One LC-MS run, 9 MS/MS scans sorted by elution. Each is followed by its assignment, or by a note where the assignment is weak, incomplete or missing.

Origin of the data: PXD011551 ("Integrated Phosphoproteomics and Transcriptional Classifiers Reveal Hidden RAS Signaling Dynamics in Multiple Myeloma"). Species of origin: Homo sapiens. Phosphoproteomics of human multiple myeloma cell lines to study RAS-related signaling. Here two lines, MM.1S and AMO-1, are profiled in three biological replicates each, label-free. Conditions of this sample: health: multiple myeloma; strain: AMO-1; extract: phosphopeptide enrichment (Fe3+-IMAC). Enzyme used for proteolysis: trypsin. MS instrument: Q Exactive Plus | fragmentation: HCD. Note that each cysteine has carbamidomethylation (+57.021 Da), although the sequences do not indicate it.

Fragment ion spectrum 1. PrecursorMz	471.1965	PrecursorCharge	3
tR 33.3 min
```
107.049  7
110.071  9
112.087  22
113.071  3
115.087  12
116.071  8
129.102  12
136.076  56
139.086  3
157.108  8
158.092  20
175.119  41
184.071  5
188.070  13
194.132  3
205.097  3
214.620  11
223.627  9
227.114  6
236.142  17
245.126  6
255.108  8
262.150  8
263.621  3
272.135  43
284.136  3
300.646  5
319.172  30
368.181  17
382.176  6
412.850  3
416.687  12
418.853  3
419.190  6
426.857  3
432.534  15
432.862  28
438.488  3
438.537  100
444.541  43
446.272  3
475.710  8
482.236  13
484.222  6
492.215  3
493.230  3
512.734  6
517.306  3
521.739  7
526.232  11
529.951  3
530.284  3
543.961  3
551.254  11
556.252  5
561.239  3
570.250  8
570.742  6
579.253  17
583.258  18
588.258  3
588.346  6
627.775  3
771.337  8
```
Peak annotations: 112.087 R-NH3 immonium; 136.076 Y immonium; 157.108 y_1-H2O; 158.092 y_1-NH3; 175.119 y_1; 214.620 b_3++; 245.126 y_2-NH3; 255.108 b_2-NH3; 262.150 y_2; 263.621 b_4-NH3++; 272.135 b_2; 300.646 b_5++; 319.172 y_3; 382.176 b_6++; 416.687 b_7-H3PO4++; 438.537 parent-H3PO4+++; 482.236 y_4; 521.739 y_9-H3PO4++; 526.232 b_4-NH3; 551.254 y_5-H3PO4; 570.250 b_10-H3PO4++; 579.253 y_10-H3PO4++; 583.258 b_5-NH3; 771.337 y_7-H3PO4
Possible peptides:
1) RDRDGYS[Phospho]YGSR (prob. 0.99)

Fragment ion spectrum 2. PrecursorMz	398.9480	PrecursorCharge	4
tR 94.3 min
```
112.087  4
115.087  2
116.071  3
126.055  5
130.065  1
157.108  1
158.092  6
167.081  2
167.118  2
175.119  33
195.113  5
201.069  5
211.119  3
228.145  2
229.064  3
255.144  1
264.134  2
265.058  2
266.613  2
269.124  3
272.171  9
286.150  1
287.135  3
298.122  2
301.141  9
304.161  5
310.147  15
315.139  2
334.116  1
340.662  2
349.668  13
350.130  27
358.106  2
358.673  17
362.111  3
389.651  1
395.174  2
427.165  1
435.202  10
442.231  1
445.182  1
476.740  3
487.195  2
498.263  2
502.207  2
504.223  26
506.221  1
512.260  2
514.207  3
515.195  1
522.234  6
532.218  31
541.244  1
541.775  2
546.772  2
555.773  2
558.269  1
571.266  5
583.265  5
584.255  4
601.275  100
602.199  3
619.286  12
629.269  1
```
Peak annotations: 112.087 R-NH3 immonium; 157.108 y_1-H2O; 158.092 y_1-NH3; 175.119 y_1; 211.119 b_2-NH3; 228.145 b_2; 255.144 y_2-NH3; 272.171 y_2; 442.231 b_7++; 476.740 b_8-H3PO4++; 512.260 b_9-H3PO4++; 555.773 b_10-H3PO4++
Possible peptides:
1) ARPWTRDS[Phospho]ASLPR (prob. 0.75)
2) ARPWT[Phospho]RDSASLPR (prob. 0.10)
3) ARPWTRDSAS[Phospho]LPR (prob. 0.05)
The doubt is over which residue is modified.

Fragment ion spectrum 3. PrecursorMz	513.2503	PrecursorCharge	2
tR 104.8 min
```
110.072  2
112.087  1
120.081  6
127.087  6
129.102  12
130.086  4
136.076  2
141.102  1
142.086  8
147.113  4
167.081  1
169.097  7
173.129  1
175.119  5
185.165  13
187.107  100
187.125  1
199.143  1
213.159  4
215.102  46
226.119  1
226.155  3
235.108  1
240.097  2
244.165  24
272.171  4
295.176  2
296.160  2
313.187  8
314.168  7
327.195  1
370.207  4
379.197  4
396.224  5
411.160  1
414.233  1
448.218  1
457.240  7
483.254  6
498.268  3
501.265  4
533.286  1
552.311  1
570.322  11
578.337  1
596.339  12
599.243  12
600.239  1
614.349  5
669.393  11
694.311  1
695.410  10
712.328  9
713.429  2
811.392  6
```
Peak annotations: 129.102 y_1-H2O; 130.086 y_1-NH3; 147.113 y_1; 185.165 int VL-CO; 187.107 a_2; 199.143 int VV; 213.159 int VL; 215.102 b_2; 226.155 y_2-H2O; 244.165 y_2; 296.160 b_3-H2O; 313.187 y_3-H3PO4; 314.168 b_3; 411.160 y_3; 414.233 y_4-H3PO4; 501.265 y_5-H3PO4; 599.243 y_5; 614.349 y_6-H3PO4; 694.311 y_6-H2O; 712.328 y_6; 811.392 y_7
Possible peptides:
1) DVVLSTS[Phospho]PK (prob. 0.98)

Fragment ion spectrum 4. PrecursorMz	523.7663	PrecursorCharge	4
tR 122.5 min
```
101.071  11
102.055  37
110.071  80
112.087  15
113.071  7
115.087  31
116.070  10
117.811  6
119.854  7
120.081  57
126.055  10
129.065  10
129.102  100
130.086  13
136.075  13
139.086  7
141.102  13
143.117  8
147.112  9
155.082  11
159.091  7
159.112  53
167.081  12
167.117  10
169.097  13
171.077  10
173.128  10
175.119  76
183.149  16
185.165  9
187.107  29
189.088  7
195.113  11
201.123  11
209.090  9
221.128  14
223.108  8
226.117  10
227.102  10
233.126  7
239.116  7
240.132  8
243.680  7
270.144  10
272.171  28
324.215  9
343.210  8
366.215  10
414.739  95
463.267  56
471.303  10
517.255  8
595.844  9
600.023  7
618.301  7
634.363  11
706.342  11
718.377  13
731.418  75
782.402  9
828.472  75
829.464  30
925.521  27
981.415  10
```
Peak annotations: 112.087 R-NH3 immonium; 120.081 F immonium; 136.075 Y immonium; 159.112 a_2; 167.117 int PP-CO; 169.097 b_2-H2O; 171.077 int ST-H2O; 175.119 y_1; 187.107 b_2; 189.088 int ST; 195.113 int PP; 270.144 b_3-H2O; 272.171 y_2; 343.210 y_3; 366.215 y_6++; 414.739 y_7++; 463.267 y_8++; 471.303 y_4; 634.363 y_5; 731.418 y_6; 828.472 y_7; 925.521 y_8; 981.415 b_9-H2O
Possible peptides:
1) VSTFSGRS[Phospho]PPAPPPYKAPR (prob. 0.65)
2) VSTFS[Phospho]GRSPPAPPPYKAPR (prob. 0.20)
3) VST[Phospho]FSGRSPPAPPPYKAPR (prob. 0.10)
The doubt is over which residue is modified.

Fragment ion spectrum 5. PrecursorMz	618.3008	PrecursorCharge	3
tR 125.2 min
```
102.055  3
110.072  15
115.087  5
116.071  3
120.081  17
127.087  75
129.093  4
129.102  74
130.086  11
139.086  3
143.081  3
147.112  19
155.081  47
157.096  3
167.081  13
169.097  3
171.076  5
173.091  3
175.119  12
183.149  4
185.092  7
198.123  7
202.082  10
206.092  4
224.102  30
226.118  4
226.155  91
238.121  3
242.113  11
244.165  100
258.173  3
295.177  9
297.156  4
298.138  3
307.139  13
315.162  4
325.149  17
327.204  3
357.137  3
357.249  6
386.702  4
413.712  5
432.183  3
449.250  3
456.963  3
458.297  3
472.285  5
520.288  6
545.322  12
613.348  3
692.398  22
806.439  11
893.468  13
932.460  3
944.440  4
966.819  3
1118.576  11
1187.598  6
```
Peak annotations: 120.081 F immonium; 127.087 a_2; 129.102 y_1-H2O; 130.086 y_1-NH3; 147.112 y_1; 155.081 b_2; 157.096 int PS-CO; 167.081 int PS-H2O; 185.092 int PS; 202.082 int SN; 224.102 b_3-H2O; 226.118 int PGA; 226.155 y_2-H2O; 242.113 b_3; 244.165 y_2; 325.149 b_4-H2O; 327.204 int TPK; 357.249 y_3; 458.297 y_4; 545.322 y_5; 692.398 y_6; 806.439 y_7; 893.468 y_8; 1118.576 y_11; 1187.598 y_12-H3PO4
Possible peptides:
1) GPSTPKS[Phospho]PGASNFSTLPK (prob. 0.75)
2) GPST[Phospho]PKSPGASNFSTLPK (prob. 0.20)
The doubt is over which residue is modified.

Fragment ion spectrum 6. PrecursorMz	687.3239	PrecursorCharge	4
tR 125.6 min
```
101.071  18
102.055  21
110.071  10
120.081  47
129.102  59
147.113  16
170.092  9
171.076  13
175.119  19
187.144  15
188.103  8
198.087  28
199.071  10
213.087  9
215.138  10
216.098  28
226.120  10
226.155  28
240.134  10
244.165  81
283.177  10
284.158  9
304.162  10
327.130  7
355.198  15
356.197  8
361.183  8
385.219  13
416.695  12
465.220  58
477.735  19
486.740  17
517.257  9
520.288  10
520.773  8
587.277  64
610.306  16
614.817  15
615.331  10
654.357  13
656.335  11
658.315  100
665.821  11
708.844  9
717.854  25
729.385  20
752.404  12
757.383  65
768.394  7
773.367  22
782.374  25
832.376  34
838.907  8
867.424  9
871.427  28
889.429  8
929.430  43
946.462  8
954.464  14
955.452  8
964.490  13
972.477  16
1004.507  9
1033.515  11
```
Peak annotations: 101.071 Q immonium; 102.055 E immonium; 110.071 H immonium; 129.102 y_1-H2O; 147.113 y_1; 187.144 int TI-CO; 188.103 int NT-CO; 198.087 int NT-H2O; 213.087 int PD; 215.138 int TI; 216.098 int NT; 226.155 y_2-H2O; 244.165 y_2; 355.198 y_3-H2O; 385.219 b_3; 477.735 b_9-H2O++; 486.740 b_9++; 517.257 y_9-H3PO4++; 587.277 b_5; 610.306 y_11-H3PO4++; 658.315 b_6; 717.854 y_13-H3PO4++; 729.385 a_7; 752.404 y_6; 757.383 b_7; 782.374 y_14-H3PO4++; 838.907 y_15-H3PO4++; 867.424 y_7; 871.427 b_8; 929.430 y_16-H2O++; 954.464 b_9-H2O; 955.452 b_9-NH3; 964.490 y_8; 972.477 b_9
Possible peptides:
1) RLDSDAVNTIESQSVS[Phospho]PDHNKEPK (prob. 0.98)

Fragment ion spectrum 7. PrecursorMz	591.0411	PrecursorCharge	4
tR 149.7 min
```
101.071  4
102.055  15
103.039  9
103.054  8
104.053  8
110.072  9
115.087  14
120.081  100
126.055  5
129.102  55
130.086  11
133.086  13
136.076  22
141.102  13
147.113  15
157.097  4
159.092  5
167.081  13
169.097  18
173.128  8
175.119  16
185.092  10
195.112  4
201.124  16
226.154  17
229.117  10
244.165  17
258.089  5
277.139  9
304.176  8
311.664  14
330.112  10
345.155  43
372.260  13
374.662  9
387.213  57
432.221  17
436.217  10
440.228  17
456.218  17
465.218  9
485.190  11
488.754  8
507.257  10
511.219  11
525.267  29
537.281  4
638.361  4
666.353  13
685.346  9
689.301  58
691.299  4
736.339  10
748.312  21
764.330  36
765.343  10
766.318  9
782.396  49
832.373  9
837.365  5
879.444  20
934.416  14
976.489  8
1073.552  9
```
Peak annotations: 101.071 Q immonium; 102.055 E immonium; 104.053 M immonium; 175.119 y_1; 277.139 b_5-H3PO4++; 440.228 y_8++; 456.218 b_4-H3PO4; 488.754 y_9++; 525.267 int PPSATA; 537.281 y_10++; 666.353 b_6-H3PO4; 685.346 y_6; 736.339 a_6; 764.330 b_6; 782.396 y_7; 879.444 y_8; 1073.552 y_10
Possible peptides:
1) TRS[Phospho]EPLPPSATAPPPPGPMQPR (prob. 0.60)
2) T[Phospho]RSEPLPPSATAPPPPGPMQPR (prob. 0.30)
The doubt is over which residue is modified.

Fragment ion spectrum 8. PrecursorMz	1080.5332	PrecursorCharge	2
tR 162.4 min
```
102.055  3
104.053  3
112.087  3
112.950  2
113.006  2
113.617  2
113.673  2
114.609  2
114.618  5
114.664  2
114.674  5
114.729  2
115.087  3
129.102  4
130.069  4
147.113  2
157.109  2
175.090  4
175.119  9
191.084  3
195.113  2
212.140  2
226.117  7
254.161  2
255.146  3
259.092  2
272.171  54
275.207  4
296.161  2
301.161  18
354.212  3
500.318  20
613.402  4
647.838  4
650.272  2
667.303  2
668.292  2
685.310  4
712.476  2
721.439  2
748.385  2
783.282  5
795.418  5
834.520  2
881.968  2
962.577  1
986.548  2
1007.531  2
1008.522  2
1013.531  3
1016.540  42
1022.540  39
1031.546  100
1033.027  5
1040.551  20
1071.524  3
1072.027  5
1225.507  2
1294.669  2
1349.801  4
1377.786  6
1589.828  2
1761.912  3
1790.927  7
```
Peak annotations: 112.087 R-NH3 immonium; 157.109 y_1-H2O; 175.119 y_1; 195.113 int PP; 254.161 y_2-H2O; 255.146 y_2-NH3; 272.171 y_2; 301.161 b_3; 685.310 y_6-H3PO4; 721.439 b_7; 783.282 y_6; 834.520 b_8; 962.577 b_9; 1031.546 parent-H3PO4++; 1071.524 parent-H2O++; 1072.027 parent-NH3++; 1377.786 b_13; 1761.912 y_16-H3PO4; 1790.927 b_17-H3PO4
Possible peptides:
1) GSRPPLILQSQSLPCSS[Phospho]PR (prob. 0.85)
2) something unlisted (prob. 0.15)

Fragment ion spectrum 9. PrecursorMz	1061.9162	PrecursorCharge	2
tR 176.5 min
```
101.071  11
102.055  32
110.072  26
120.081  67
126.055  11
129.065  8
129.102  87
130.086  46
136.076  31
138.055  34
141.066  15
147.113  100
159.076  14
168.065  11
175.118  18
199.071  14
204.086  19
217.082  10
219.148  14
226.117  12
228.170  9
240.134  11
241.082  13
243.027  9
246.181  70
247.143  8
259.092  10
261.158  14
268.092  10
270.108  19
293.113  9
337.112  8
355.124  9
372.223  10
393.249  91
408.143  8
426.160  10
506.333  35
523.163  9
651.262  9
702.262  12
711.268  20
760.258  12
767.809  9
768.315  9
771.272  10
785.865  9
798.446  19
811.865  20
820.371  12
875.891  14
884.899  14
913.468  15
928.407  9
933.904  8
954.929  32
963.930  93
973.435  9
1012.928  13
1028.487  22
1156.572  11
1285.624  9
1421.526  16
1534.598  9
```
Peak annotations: 102.055 E immonium; 120.081 F immonium; 129.102 y_1-H2O; 130.086 y_1-NH3; 136.076 Y immonium; 141.066 b_2-H2O; 147.113 y_1; 159.076 b_2; 199.071 int SE-H2O; 217.082 int SE; 219.148 int FV-CO; 228.170 y_2-H2O; 241.082 int EE-H2O; 246.181 y_2; 247.143 int FV; 259.092 int EE; 261.158 int IF; 270.108 b_3-H2O; 293.113 int YE; 393.249 y_3; 506.333 y_4; 523.163 int DDYE; 760.258 b_13-H3PO4++; 785.865 y_13-H3PO4++; 798.446 y_6; 913.468 y_7; 1012.928 parent-H3PO4++; 1028.487 y_8; 1156.572 y_9; 1285.624 y_10
Possible peptides:
1) ASES[Phospho]S[Phospho]SEEKDDYEIFVK (prob. 0.45)
2) ASES[Phospho]SS[Phospho]EEKDDYEIFVK (prob. 0.30)
3) AS[Phospho]ESS[Phospho]SEEKDDYEIFVK (prob. 0.10)
4) AS[Phospho]ESSS[Phospho]EEKDDYEIFVK (prob. 0.10)
The doubt is over which residue is modified.